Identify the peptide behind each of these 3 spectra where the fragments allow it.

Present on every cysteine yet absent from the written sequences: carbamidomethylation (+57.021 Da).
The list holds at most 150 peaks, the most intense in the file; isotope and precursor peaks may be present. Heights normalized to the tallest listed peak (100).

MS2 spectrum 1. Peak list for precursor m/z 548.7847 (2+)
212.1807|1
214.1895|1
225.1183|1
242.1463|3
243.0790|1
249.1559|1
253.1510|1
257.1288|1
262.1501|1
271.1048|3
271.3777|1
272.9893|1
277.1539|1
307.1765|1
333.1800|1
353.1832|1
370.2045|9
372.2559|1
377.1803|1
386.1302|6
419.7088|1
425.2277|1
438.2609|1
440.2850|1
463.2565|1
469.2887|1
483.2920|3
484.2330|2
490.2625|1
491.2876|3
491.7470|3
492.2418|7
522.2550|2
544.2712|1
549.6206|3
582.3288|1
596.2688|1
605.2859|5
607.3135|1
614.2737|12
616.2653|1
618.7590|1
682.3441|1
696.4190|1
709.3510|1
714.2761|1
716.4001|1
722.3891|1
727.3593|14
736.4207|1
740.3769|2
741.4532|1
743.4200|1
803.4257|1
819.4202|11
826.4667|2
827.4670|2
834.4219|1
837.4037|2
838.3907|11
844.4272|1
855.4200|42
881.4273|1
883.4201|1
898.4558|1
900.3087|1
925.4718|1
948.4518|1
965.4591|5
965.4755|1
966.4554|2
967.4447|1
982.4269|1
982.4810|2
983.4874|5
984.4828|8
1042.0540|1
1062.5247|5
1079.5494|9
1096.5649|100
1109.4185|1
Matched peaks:
262.1501 → y2 +SR
377.1803 → y3 +D
490.2625 → y4 +I
605.2859 → y5 +D
819.4202 → y6 +K[hydroxyisobutyryl]
982.4810 → y7 +Y
491.7470 → y7^2
277.1539 → b2 +IY
491.2876 → b3 +K[hydroxyisobutyryl]
834.4219 → b6 +DID
965.4591 → y7-NH3
966.4554 → y7-NH3 isotope
983.4874 → y7 isotope
Plausible peptides: {"IYK[hydroxyisobutyryl]DIDSR with an M+1 precursor": 0.40}

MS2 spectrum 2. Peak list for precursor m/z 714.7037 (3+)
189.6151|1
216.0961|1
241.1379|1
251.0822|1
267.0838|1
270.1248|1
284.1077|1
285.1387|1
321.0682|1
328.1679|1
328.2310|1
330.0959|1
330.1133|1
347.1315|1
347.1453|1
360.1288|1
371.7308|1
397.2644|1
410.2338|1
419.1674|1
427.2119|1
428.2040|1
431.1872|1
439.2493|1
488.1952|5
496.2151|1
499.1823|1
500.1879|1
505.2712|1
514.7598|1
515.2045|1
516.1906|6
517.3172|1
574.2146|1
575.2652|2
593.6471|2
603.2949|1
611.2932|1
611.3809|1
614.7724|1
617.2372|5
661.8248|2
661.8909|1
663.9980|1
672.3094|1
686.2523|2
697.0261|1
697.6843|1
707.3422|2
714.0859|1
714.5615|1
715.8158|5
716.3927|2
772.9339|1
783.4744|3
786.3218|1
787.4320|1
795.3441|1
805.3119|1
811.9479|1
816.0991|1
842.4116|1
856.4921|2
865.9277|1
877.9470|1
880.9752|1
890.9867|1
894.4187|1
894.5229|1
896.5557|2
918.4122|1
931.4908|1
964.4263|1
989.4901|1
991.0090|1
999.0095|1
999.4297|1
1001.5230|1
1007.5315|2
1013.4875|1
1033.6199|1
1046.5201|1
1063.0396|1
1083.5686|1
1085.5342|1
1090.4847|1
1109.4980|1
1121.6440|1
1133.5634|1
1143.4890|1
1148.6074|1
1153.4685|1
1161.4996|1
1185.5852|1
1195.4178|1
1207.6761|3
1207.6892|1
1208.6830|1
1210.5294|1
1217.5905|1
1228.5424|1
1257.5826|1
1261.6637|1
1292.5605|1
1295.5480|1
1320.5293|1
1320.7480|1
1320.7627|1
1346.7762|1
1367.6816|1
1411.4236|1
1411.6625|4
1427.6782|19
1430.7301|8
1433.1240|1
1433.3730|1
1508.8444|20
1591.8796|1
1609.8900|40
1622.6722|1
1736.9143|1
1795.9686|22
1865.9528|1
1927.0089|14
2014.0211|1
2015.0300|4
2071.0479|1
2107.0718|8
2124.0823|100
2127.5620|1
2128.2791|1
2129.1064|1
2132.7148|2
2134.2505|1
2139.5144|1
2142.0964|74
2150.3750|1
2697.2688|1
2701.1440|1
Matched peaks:
611.3809 → y4
783.4744 → y6 +AT
896.5557 → y7 +L
1033.6199 → y8 +H
517.3172 → y8^2
1207.6761 → y10 +SS
1320.7627 → y11 +I
1508.8444 → y13 +ST
1609.8900 → y14 +T
1795.9686 → y15 +W
1927.0089 → y16 +M
2014.0211 → y17 +S
1007.5315 → y17^2
216.0961 → b2 +QS
1109.4980 → b10
1591.8796 → y14-H2O
999.0095 → y17-NH3^2
330.1133 → b3-NH3
515.2045 → b4-H2O
516.1906 → b4-NH3
617.2372 → b5-NH3
805.3119 → b7-NH3
918.4122 → b8-NH3
1228.5424 → b11-H2O
614.7724 → b11-H2O^2
989.4901 → b17-H2O^2
2142.0964 → p
1208.6830 → y10 isotope
Plausible peptides: {"QSMWTSTISSHLATK[hydroxyisobutyryl]HLK": 0.85}

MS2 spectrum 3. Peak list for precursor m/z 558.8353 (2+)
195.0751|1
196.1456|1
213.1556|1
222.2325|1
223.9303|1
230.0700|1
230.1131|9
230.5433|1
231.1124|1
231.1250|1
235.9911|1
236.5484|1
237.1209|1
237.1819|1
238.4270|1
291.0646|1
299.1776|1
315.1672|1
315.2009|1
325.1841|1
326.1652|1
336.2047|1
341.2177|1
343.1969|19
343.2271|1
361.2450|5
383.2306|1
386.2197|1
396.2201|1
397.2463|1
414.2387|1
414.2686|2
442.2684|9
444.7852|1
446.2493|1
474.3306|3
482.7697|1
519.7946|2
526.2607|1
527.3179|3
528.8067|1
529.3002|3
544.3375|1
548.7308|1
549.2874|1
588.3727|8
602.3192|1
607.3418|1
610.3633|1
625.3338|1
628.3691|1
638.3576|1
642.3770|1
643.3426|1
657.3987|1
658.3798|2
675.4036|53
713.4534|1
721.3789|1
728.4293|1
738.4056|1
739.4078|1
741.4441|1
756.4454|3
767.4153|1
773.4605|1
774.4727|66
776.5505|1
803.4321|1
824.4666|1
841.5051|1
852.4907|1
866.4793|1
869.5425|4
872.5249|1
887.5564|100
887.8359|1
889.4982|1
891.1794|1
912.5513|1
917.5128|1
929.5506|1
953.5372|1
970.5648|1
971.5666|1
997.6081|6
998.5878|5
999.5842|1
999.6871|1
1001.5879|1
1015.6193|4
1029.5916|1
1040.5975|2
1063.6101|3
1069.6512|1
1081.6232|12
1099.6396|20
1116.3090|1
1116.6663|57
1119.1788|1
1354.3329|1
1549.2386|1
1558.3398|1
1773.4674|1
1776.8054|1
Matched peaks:
361.2450 → y2 +K[hydroxyisobutyryl]K
474.3306 → y3 +L
588.3727 → y4 +N
675.4036 → y5 +S
774.4727 → y6 +V
887.5564 → y7 +L
1015.6193 → y8 +Q
230.1131 → b2 +TQ
343.1969 → b3 +L
442.2684 → b4 +V
529.3002 → b5 +S
643.3426 → b6 +N
970.5648 → b8 +LK[hydroxyisobutyryl]
657.3987 → y5-H2O
658.3798 → y5-NH3
869.5425 → y7-H2O
997.6081 → y8-H2O
998.5878 → y8-NH3
325.1841 → b3-H2O
326.1652 → b3-NH3
625.3338 → b6-H2O
738.4056 → b7-H2O
739.4078 → b7-NH3
953.5372 → b8-NH3
315.2009 → a3
414.2686 → a4
1116.6663 → p
315.1672 → internal-SNL
341.2177 → internal-QLV
414.2387 → internal-LVSN
999.5842 → y8-NH3 isotope
Plausible peptides: {"TQLVSNLK[hydroxyisobutyryl]K": 0.90}

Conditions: The biological source of the sample is Mus musculus. The digesting enzyme was trypsin. Spectra were acquired on timsTOF Pro. Fragment m/z values are singly charged equivalents where a charge could be assigned, and as recorded otherwise.